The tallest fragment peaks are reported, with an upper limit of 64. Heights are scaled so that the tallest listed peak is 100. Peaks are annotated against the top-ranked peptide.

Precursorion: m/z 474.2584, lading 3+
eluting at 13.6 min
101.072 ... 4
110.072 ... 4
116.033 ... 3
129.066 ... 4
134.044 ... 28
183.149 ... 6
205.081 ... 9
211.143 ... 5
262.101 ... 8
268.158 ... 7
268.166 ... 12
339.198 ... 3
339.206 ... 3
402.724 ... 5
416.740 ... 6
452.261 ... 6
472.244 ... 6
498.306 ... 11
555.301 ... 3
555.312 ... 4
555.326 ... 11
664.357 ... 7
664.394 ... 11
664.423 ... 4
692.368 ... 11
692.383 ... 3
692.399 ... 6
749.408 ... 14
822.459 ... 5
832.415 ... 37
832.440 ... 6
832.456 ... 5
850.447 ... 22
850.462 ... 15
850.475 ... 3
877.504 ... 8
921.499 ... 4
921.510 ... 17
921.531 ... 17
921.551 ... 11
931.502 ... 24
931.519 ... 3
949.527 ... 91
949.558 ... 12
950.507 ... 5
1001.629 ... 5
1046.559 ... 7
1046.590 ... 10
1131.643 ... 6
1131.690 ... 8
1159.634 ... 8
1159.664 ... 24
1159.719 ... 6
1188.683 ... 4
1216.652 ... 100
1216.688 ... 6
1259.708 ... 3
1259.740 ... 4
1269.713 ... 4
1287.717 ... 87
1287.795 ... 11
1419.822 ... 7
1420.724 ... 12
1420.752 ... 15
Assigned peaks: b9+ = 949.53 | b13+ = 1287.72 | y1+ = 134.04 | b11+ = 1159.66 | b8+ = 850.45 | a9+ = 921.53 | precursor+ = 1420.75 | b7+ = 749.41 | internal PLG = 268.17 | b4+ = 498.31 | a6+ = 664.39 | b5+ = 555.33 | y2+ = 205.08 | y3+ = 262.10 | b10+ = 1046.56 | b8-H2O+ = 832.44 | internal PL-CO = 183.15 | y5+ = 472.24 | b12+ = 1216.69 | internal PL = 211.14 | a8+ = 822.46 | b13-H2O+ = 1269.71 | internal GA = 129.07 | a12+ = 1188.68 | Imm-H = 110.07 | internal GA-CO = 101.07 | b9-H2O+ = 931.52 | b6+ = 692.38 | internal PLGA = 339.21 | y1-H2O+ = 116.03
Hits:
1) IRLDGHGTVPLGAD (confidence 99%)
Chemical formula: C61H101N19O20 | Precursor error: +4.5 ppm | Share of listed intensity explained: 53% | Bonds covered: 10 of 13 | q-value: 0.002 | Taxon: Homo sapiens | Residues whose order the peaks leave open: I1-D4

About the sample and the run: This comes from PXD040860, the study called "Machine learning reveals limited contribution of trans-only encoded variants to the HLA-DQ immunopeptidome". The sample originates from Homo sapiens. Recorded for this sample: run type: fraction series; strain: IHW09090; material: HLA-homozygous B lymphoblastoid cells; medium: RPMI with 15% fetal bovine serum and sodium pyruvate; extract: HLA-DQ-bound peptides (SPVL3 antibody affinity eluate); fraction: RP-HPLC fraction 19. No protease was added before measurement. Spectrometer: TripleTOF 5600.